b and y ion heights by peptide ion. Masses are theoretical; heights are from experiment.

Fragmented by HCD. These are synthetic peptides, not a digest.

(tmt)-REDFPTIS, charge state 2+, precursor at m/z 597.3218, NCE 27
Mz 219.13 Int 90 "y2"
Mz 386.27 Int 10 "b1"
Mz 389.21 Int 130 "b4²⁺"
Mz 417.23 Int 170 "y4"
Mz 437.73 Int 120 "b5²⁺"
Mz 488.26 Int 470 "b6²⁺"
Mz 515.31 Int 20 "b2"
Mz 544.80 Int 1000 "b7²⁺"
Mz 564.30 Int 390 "y5"
Mz 630.34 Int 520 "b3"
Mz 777.41 Int 120 "b4"
Mz 975.51 Int 140 "b6"

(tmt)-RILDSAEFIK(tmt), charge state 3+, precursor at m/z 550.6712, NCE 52
Mz 193.64 Int 330 "b1²⁺"
Mz 250.18 Int 60 "b2²⁺"
Mz 364.24 Int 990 "b4²⁺"
Mz 376.28 Int 1000 "y1"
Mz 386.27 Int 270 "b1"
Mz 407.75 Int 240 "b5²⁺"
Mz 443.27 Int 70 "b6²⁺"
Mz 489.36 Int 380 "y2"
Mz 507.79 Int 100 "b7²⁺"
Mz 612.44 Int 80 "b3"
Mz 636.43 Int 120 "y3"
Mz 727.47 Int 400 "b4"
Mz 814.50 Int 120 "b5"
Mz 885.54 Int 60 "b6"
Mz 1014.58 Int 130 "b7"

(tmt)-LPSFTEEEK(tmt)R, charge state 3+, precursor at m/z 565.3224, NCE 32
Mz 175.12 Int 110 "y1"
Mz 266.69 Int 260 "y2²⁺"
Mz 331.21 Int 100 "y3²⁺"
Mz 343.25 Int 320 "b1"
Mz 395.73 Int 210 "y4²⁺"
Mz 460.26 Int 10 "y5²⁺"
Mz 510.78 Int 20 "y6²⁺"
Mz 527.34 Int 70 "b3"
Mz 532.38 Int 20 "y2"
Mz 584.31 Int 20 "y7²⁺"
Mz 627.83 Int 20 "y8²⁺"
Mz 674.41 Int 80 "b4"
Mz 676.36 Int 1000 "y9²⁺"
Mz 760.42 Int 140 "b9²⁺"
Mz 775.46 Int 50 "b5"
Mz 904.50 Int 90 "b6"
Mz 1020.55 Int 10 "y6"
Mz 1033.54 Int 40 "b7"
Mz 1162.58 Int 50 "b8"
Mz 1351.71 Int 20 "y9"

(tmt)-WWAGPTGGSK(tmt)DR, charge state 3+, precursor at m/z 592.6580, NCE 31
Mz 175.12 Int 750 "y1"
Mz 416.25 Int 333 "b1"
Mz 523.79 Int 83 "y8²⁺"
Mz 552.30 Int 250 "y9²⁺"
Mz 587.82 Int 250 "y10²⁺"
Mz 602.33 Int 167 "b2"
Mz 673.37 Int 167 "b3"
Mz 680.86 Int 750 "y11²⁺"
Mz 730.39 Int 333 "b4"
Mz 801.43 Int 1000 "b11²⁺"
Mz 949.53 Int 167 "y7"
Mz 1103.60 Int 83 "y9"

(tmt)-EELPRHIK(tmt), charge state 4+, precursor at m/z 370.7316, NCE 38
Mz 293.86 Int 30 "y5³⁺"
Mz 313.71 Int 110 "y3²⁺"
Mz 359.21 Int 700 "b1"
Mz 376.28 Int 1000 "y1"
Mz 391.76 Int 80 "y4²⁺"
Mz 427.75 Int 540 "b5²⁺"
Mz 440.29 Int 950 "y5²⁺"
Mz 488.26 Int 930 "b2"
Mz 489.36 Int 210 "y2"
Mz 496.28 Int 90 "b6²⁺"
Mz 496.83 Int 30 "y6²⁺"
Mz 561.35 Int 40 "y7²⁺"
Mz 601.34 Int 180 "b3"
Mz 626.42 Int 110 "y3"
Mz 854.49 Int 40 "b5"

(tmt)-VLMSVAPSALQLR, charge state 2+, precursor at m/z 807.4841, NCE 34
Mz 175.12 Int 450 "y1"
Mz 288.20 Int 70 "y2"
Mz 329.24 Int 1000 "b1"
Mz 416.26 Int 70 "y3"
Mz 442.32 Int 650 "b2"
Mz 529.35 Int 50 "y4"
Mz 573.36 Int 360 "b3"
Mz 600.38 Int 50 "y5"
Mz 660.40 Int 470 "b4"
Mz 687.41 Int 40 "y6"
Mz 759.46 Int 410 "b5"
Mz 784.47 Int 430 "y7"
Mz 830.50 Int 730 "b6"
Mz 855.50 Int 400 "y8"
Mz 954.57 Int 230 "y9"
Mz 1014.59 Int 70 "b8"
Mz 1041.61 Int 510 "y10"
Mz 1085.62 Int 130 "b9"
Mz 1172.65 Int 600 "y11"
Mz 1198.71 Int 80 "b10"
Mz 1285.73 Int 850 "y12"
Mz 1326.77 Int 50 "b11"
Mz 1439.85 Int 100 "b12"